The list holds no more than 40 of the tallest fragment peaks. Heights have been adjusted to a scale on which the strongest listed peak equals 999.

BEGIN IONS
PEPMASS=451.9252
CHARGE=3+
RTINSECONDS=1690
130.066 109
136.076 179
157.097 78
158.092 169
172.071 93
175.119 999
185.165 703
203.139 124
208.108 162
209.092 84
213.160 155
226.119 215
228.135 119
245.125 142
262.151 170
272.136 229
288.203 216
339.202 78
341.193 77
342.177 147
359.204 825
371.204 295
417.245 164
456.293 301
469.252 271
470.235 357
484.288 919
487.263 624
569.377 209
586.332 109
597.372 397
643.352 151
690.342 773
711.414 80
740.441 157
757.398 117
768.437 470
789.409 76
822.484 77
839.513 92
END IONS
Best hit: RDVLLNGVQPSR
Conf.: 0.99
Precursor mass error: +1.0 ppm
Cleavages seen: 10 of 11
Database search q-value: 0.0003
Measured neutral mass: 1352.754 Da
Fragment matches: 157.097 is GV internal | 158.092 is y1-NH3 | 172.071 is NG internal | 175.119 is y1 | 185.165 is VL-CO internal | 213.160 is VL internal | 226.119 is QP internal | 228.135 is LN internal | 245.125 is y2-NH3 | 262.151 is y2 | 272.136 is b2 | 341.193 is y3-H2O | 342.177 is y3-NH3 | 359.204 is y3 | 371.204 is b3 | 456.293 is a4 | 469.252 is y4-H2O | 470.235 is y4-NH3 | 484.288 is b4 | 487.263 is y4 | 569.377 is a5 | 586.332 is y5 | 597.372 is b5 | 643.352 is y6 | 711.414 is b6 | 740.441 is a7 | 757.398 is y7 | 768.437 is b7

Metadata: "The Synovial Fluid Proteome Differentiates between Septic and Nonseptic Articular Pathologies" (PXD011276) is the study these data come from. Material from Equus caballus was analysed. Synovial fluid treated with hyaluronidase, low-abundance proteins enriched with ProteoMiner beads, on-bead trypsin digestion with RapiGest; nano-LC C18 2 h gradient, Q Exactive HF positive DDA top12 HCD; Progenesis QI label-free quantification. The sample: material: synovial fluid; health: osteochondrosis; extract: ProteoMiner low-abundance protein enrichment, on-bead tryptic digest. The proteins were cleaved with trypsin.